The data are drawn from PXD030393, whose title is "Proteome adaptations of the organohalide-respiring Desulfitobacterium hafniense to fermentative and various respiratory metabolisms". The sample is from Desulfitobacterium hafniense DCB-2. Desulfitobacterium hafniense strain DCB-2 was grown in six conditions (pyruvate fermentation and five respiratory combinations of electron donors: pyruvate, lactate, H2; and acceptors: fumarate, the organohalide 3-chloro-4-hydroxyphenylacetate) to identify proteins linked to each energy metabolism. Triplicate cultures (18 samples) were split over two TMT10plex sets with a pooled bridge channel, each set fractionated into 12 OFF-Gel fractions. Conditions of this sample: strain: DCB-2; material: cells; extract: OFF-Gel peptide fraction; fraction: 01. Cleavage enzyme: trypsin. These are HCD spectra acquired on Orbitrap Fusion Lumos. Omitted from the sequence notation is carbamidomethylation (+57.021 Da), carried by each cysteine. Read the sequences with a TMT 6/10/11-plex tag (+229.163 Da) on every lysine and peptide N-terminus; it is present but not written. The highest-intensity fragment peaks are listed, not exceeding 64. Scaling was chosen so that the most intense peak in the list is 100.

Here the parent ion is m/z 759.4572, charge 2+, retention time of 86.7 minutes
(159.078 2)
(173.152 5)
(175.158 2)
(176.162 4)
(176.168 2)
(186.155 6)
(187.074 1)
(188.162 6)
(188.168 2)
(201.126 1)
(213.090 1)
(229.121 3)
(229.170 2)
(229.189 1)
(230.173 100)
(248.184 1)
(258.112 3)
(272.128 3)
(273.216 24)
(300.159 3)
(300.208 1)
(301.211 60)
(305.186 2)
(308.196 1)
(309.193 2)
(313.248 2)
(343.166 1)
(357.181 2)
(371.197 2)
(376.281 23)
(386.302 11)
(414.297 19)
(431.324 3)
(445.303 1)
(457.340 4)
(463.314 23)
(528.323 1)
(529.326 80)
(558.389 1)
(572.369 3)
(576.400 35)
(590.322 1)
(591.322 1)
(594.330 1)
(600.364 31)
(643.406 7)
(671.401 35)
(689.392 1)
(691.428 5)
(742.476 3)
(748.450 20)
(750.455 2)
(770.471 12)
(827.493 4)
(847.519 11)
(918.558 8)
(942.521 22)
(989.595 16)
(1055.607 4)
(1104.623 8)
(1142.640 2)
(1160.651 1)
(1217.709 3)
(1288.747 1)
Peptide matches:
1. AIDAAVGDLSK: near certain
Modifications: only the fixed ones
Monoisotopic mass: 1516.8867 Da
Mass error: +8.7 ppm
Backbone bonds with an ion: 10 of 10
Taxon: Desulfitobacterium hafniense
Ions assigned: internal DA-28 (159.078); internal DA (187.074); internal LS (201.126); internal ID (229.121); intact tag (230.173); internal DAA (258.112); internal VGD (272.128); a1 (273.216); internal IDA (300.159); b1 (301.211); internal AVGD (343.166); internal DAAV (357.181); internal IDAA (371.197); y1 (376.281); a2 (386.302); b2 (414.297); y2-18 (445.303); y2 (463.314); b3 (529.326); y3-18 (558.389); a4 (572.369); y3 (576.400); b4 (600.364); a5 (643.406); b5 (671.401); y4 (691.428); a6 (742.476); y5 (748.450); prec-18^2 (750.455); b6 (770.471); b7 (827.493); y6 (847.519); y7 (918.558); b8 (942.521); y8 (989.595); b9 (1055.607); y9 (1104.623); b10 (1142.640); y10 (1217.709)